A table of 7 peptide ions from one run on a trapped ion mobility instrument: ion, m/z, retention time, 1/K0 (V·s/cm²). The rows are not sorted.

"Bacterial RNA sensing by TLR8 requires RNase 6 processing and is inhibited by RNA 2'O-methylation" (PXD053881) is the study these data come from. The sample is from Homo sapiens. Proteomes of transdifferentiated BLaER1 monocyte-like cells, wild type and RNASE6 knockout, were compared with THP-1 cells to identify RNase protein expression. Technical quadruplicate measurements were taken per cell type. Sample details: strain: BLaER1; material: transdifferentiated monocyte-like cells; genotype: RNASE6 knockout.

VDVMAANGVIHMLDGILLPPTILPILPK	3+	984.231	95.3	1.056
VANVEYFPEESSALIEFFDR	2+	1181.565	91.8	1.259
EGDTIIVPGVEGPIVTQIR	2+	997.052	80.3	1.175
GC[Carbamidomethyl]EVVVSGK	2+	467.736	9.5	0.792
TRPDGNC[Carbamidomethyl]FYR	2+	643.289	12.5	0.906
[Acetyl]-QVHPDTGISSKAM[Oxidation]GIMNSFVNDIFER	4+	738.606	80.4	0.871
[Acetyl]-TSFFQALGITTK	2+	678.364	85.7	0.969